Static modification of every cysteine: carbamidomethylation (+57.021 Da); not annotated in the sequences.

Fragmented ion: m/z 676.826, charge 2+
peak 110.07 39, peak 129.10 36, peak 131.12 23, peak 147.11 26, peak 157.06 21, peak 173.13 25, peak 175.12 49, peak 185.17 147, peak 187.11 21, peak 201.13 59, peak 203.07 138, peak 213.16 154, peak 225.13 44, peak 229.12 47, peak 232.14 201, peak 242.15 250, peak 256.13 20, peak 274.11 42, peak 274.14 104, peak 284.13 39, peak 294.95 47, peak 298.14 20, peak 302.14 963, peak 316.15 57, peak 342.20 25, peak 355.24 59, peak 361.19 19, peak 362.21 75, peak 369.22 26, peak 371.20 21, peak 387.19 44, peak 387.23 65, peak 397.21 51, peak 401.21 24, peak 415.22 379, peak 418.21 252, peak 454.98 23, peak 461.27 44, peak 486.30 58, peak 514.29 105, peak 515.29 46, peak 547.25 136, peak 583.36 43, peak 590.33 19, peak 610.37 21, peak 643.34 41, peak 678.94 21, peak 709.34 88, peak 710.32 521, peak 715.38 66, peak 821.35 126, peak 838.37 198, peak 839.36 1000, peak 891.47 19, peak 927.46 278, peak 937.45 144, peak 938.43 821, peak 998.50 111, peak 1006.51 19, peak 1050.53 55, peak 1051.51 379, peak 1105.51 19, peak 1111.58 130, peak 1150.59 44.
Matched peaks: 839.36 [y7], 302.14 [b3], 938.43 [y8], 710.32 [y6], 1051.51 [y9], 415.22 [b4], 418.21 [y4], 232.14 [y2], 213.16 [int(VL)], 185.17 [int(VL-CO)], 203.07 [b2], 547.25 [y5], 821.35 [y7-H2O], 514.29 [b5], 274.14 [a3], 387.23 [a4], 201.13 [int(VE-CO)], 486.30 [a5], 397.21 [b4-H2O], 175.12 [y1], 229.12 [int(VE)], 1150.59 [y10], 643.34 [b6], 284.13 [b3-H2O], 342.20 [int(LVE)], 361.19 [y3]
Plausible peptides:
- SDVLVEYQ[Deamidated]GEGR, very strong
Chemical formula: C57H89N15O23
Calculated monoisotopic mass: 1351.6256 Da
Bonds covered: 10 of 11
Protein's organism: Homo sapiens
Measured neutral mass: 1351.637 Da

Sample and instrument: Sampled organism(s): Homo sapiens. Cleaved with trypsin. Note that fragmentation was by HCD.